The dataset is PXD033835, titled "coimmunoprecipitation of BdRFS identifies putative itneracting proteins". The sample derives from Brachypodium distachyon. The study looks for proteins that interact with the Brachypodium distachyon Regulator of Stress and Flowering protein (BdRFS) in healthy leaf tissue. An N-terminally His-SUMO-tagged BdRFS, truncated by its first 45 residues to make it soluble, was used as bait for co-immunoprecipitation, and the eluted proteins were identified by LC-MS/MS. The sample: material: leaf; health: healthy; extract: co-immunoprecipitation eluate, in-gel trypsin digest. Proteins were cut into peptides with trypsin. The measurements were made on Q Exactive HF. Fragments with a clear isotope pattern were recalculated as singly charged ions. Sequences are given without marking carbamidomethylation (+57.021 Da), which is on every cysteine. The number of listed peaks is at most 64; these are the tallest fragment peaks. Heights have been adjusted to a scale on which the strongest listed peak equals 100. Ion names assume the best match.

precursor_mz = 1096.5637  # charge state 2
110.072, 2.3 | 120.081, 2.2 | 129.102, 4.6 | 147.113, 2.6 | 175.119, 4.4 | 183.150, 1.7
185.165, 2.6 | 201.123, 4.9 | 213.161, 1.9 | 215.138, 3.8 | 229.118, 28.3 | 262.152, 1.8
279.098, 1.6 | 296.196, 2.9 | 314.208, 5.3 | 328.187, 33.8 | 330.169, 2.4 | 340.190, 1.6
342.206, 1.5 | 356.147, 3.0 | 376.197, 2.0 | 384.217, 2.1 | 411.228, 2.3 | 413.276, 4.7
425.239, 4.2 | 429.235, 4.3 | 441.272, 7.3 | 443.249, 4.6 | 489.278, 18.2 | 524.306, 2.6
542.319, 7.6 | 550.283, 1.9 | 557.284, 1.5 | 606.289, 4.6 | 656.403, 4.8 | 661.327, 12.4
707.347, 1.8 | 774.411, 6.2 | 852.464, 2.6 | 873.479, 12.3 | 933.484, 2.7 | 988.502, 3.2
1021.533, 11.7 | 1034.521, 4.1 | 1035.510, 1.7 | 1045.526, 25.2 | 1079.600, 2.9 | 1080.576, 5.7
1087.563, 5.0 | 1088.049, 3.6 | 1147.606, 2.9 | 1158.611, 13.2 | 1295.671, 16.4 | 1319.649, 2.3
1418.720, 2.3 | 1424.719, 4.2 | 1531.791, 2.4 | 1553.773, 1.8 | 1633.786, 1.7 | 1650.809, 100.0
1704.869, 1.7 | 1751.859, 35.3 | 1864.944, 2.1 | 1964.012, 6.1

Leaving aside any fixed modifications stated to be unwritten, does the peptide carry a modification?
No, none.

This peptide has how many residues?
The peptide is 20 residues long.

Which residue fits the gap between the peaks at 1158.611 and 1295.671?
The residue matching the gap of 137.060 is histidine (H), residue mass 137.059.

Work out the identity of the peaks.
175.119 → y1 +R
262.152 → y2 +S
376.197 → y3 +N
489.278 → y4 +L
661.327 → y6 +GD
774.411 → y7 +I
873.479 → y8 +V
988.502 → y9 +D
1045.526 → y10 +G
1158.611 → y11 +L
1295.671 → y12 +H
1424.719 → y13 +E
1650.809 → y15 +PE
1751.859 → y16 +T
1864.944 → y17 +I
1964.012 → y18 +V
229.118 → b2 +VE
328.187 → b3 +V
441.272 → b4 +I
542.319 → b5 +T
1034.521 → b9
1147.606 → b10 +L
1319.649 → b12 +GD
1418.720 → b13 +V
1531.791 → b14 +I
1633.786 → y15-NH3
524.306 → b5-H2O
201.123 → a2
413.276 → a4
1087.563 → p-H2O^2
1088.049 → p-NH3^2
185.165 → int VI-CO
213.161 → int VI
215.138 → int IT
296.196 → int VIT-H2O
314.208 → int VIT
356.147 → int PEE
443.249 → int EVIT
606.289 → int PEEHL
110.072 → imm(H)

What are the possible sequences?
VEVITPEEHLGDVIGDLNSR [99%]

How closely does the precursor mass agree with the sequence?
Calculation gives m/z 1096.5633, hence an error of +0.4 ppm.

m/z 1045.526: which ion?
m/z 1045.526 represents y10, namely the last 10 residues (GDVIGDLNSR), charge 1+.

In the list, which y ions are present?
y1, y2, y3, y4, y6, y7, y8, y9, y10, y11, y12, y13, y15, y16, y17 and y18.